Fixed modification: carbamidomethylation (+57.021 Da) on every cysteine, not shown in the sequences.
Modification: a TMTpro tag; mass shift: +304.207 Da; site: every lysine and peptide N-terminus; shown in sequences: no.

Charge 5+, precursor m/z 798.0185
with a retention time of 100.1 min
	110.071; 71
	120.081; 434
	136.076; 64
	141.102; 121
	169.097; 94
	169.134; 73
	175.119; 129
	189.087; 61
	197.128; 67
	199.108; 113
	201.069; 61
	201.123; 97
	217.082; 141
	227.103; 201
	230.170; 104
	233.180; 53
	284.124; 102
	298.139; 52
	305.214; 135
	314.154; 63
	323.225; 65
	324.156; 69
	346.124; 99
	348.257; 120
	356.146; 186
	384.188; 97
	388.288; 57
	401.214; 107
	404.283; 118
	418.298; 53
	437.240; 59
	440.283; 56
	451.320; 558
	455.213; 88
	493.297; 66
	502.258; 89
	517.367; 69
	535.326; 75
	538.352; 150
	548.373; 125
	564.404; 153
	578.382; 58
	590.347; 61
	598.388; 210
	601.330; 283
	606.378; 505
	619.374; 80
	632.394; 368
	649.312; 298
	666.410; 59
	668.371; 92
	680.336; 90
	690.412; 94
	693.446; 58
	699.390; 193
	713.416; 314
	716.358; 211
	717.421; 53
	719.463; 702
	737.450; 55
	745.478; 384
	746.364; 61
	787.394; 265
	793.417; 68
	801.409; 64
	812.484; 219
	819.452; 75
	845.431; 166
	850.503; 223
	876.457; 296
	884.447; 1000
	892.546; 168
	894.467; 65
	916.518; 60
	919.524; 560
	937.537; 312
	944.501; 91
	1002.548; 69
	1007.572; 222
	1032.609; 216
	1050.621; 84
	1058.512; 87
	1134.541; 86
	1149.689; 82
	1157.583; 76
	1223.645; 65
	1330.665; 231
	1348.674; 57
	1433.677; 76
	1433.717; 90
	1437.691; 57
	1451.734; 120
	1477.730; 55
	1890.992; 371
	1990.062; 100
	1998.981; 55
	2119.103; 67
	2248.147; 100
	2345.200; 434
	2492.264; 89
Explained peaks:
120.081: F immonium
141.102: internal-PA-CO
169.097: internal-PA
169.134: internal-VP-CO
175.119: y1
189.087: internal-SE-CO
197.128: internal-VP
199.108: internal-TP
201.123: internal-SL
217.082: internal-SE
227.103: internal-PE
284.124: internal-PAD
305.214: whole tag
346.124: internal-SEE
356.146: internal-PEE
384.188: y3-NH3
401.214: y3
455.213: internal-PEEV
493.297: b2
502.258: y4
578.382: a3
601.330: y5
606.378: b3
680.336: internal-PPRAEE
716.358: y6
719.463: b4
787.394: y7
850.503: b5
884.447: y8
919.524: b6-H2O
937.537: b6
1032.609: b7-H2O
1050.621: b7
1149.689: b8
1223.645: b19²⁺
1451.734: y13-H2O
1890.992: y17
1990.062: y18
2119.103: y19
2248.147: y20
2345.200: y21
2492.264: y22
Proposed sequence: TSLIMSLVSEEFPEEVPPRAEEITIPADVTPER
Confidence: confident
Molecular formula: C170[13C]7H286N40[15N]2O59S
Bonds covered: 21 of 32
Protein match: Mitochondrial Rho GTPase (Rhot1, A1L1L6)
Residues the ladder does not order: T1-S2, S9-E11, P17-R19, A20-I25, P31-E32

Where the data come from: Sampled organism(s): Rattus norvegicus. Conditions of this sample: material: hippocampus; time: aged (70 weeks old at start); tmt mix: ethanol gavage and water gavage rats; fraction: 23. The protease here was trypsin. Mass spectrometer: Q Exactive HF.